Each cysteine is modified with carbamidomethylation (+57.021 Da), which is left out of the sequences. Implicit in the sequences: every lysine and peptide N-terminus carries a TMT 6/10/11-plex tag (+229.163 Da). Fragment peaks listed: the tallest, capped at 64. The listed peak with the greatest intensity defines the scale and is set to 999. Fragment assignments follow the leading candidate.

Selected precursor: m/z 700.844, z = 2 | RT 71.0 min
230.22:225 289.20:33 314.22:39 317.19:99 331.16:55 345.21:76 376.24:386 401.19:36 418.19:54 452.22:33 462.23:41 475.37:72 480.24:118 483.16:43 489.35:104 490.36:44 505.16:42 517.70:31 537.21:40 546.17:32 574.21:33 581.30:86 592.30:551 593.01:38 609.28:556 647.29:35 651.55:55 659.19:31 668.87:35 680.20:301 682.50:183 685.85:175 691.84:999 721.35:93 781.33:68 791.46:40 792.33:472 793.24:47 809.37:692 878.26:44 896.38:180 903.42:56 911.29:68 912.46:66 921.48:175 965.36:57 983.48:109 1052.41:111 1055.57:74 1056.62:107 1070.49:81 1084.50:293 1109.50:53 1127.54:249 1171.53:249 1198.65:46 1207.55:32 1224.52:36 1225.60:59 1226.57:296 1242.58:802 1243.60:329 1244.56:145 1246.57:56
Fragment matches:
331.16	y3 +GVR
418.19	y4 +S
592.30	y6 +SS
721.35	y7 +E
792.33	y8 +A
921.48	y9 +E
1084.50	y10 +Y
317.19	b1 +S
480.24	b2 +Y
609.28	b3 +E
680.20	b4 +A
809.37	b5 +E
896.38	b6 +S
983.48	b7 +S
1070.49	b8 +S
1127.54	b9 +G
1226.57	b10 +V
314.22	y3-NH3
401.19	y4-NH3
574.21	y6-H2O
903.42	y9-H2O
462.23	b2-H2O
791.46	b5-H2O
965.36	b7-H2O
1052.41	b8-H2O
1109.50	b9-H2O
289.20	a1
452.22	a2
581.30	a3
1198.65	a10
691.84	prec-H2O²⁺
793.24	y8+i
Interpretation: SYEAESSSGVR - very strong, 99%
PTMs: only the fixed ones; Matched intensity: 62%; Bonds covered: 10 of 10; Protein match: Apolipoprotein B-100 (Apob, Q7TMA5); Protein positions: 42-52; Organism: Rattus norvegicus; Cleavage: one end was not made by the enzyme

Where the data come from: The sample was prepared from Rattus norvegicus. Sample conditions: strain: Han Wistar (RjHan:WI); time: 12 weeks on diet; diet: CDAA and CSAA animals mixed in one TMT plex. The protein sample was treated with trypsin for digestion. Recorded with CID fragmentation (instrument: Orbitrap Fusion Lumos). The fragment scans are low resolution (about ±0.5 m/z).